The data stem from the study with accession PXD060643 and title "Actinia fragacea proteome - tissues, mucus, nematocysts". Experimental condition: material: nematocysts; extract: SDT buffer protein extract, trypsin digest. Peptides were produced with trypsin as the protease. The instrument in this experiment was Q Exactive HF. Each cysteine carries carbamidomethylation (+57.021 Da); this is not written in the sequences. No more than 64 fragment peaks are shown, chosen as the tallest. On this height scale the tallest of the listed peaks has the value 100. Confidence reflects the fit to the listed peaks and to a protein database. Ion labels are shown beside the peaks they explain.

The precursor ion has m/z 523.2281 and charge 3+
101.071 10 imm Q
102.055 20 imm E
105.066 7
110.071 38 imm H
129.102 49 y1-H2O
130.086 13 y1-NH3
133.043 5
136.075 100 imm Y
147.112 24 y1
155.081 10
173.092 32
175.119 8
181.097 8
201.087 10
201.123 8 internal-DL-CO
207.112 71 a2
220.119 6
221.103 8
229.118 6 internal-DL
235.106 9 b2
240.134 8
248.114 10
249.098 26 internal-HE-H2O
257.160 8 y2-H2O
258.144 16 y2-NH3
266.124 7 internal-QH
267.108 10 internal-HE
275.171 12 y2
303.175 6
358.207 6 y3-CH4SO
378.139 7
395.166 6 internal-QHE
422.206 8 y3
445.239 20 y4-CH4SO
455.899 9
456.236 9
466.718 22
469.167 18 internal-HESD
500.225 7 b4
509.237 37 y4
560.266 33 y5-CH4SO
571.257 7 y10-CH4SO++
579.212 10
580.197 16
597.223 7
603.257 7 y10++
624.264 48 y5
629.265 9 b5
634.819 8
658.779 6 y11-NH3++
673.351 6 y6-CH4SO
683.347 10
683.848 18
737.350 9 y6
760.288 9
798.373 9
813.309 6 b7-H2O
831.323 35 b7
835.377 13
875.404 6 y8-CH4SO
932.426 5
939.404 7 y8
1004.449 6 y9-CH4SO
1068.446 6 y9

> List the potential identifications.
AYQHESDLDSM[+15.9949]QK (confidence 99%)